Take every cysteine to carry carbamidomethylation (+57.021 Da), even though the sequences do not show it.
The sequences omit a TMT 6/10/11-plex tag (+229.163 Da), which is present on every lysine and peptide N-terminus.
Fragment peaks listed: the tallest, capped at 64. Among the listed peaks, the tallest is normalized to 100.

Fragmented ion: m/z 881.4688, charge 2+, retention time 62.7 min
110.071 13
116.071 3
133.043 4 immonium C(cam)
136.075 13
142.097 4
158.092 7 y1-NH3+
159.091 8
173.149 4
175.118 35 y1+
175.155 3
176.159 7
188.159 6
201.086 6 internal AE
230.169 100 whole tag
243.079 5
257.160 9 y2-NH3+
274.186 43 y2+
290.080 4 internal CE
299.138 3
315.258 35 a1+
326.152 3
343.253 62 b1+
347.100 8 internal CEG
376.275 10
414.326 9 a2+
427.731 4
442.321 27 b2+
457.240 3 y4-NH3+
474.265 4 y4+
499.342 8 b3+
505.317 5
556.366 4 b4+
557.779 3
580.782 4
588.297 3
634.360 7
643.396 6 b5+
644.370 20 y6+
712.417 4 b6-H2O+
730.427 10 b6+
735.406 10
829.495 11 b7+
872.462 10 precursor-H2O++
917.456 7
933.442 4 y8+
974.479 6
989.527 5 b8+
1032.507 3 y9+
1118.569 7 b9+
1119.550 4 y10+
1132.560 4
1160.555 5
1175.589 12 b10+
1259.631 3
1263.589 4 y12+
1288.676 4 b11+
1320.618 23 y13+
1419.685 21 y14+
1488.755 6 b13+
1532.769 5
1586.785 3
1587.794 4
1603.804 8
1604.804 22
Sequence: LVGGSSVCEGIAEVR (prob. 99%)
Mods: only the fixed ones | Molecular formula: C71[13C]4H129N20[15N]O25S | Monoisotopic mass: 1760.9294 Da | Matched intensity: 74% | Bonds covered: 13 of 14 | Source protein: T-cell surface glycoprotein CD5 (Cd5, P13379) | Residues: 278-292 | Neutral mass: 1760.923 Da

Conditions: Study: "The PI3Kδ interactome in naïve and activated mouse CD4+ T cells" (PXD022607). The biological source of the sample is Mus musculus. Streptavidin pull-down of p110δ-AviTag or control from lysates; in-gel trypsin digestion; TMT10plex labelling; high-pH reversed-phase fractionation; nLC-MS/MS on Q Exactive Plus with HCD. Recorded for this sample: material: CD4+ T cell blasts; extract: streptavidin affinity purification; mixed: p110δ-AviTag vs control pull-down, unstimulated vs TCR-stimulated. The peptides result from digestion with trypsin. Spectra from Q Exactive Plus, fragmentation method HCD.